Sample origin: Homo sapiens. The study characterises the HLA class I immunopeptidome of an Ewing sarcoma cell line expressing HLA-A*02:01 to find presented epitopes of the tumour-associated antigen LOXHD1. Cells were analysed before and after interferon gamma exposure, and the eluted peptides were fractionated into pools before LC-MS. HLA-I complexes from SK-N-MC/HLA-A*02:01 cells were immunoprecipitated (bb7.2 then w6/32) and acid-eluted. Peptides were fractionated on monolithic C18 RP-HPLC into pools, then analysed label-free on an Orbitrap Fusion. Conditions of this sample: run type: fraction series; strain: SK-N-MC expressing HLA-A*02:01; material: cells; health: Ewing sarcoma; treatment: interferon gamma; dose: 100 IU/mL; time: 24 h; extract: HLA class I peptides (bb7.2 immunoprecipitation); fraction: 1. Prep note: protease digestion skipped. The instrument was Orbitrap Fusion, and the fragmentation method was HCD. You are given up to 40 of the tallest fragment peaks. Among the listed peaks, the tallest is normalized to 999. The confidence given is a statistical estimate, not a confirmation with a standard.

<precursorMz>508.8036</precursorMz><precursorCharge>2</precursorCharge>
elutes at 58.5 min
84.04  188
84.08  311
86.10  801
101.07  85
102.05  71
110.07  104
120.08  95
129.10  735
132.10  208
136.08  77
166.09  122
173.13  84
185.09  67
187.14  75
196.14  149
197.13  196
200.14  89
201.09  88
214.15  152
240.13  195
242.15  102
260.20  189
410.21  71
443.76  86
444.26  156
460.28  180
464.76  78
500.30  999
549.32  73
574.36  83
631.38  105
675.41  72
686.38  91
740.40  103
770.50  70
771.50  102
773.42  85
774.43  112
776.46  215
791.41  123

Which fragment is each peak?
132.10 is y1+ +L | 260.20 is y2+ +K | 460.28 is y4+ +AE | 242.15 is b2+ +QL | 101.07 is a1+ | 214.15 is a2+ | 84.04 is imm. E-H2O | 84.08 is imm. K-NH3 | 86.10 is imm. L/I | 102.05 is imm. E

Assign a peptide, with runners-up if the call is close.
QLTTLAEKL
Confidence: very likely, 95%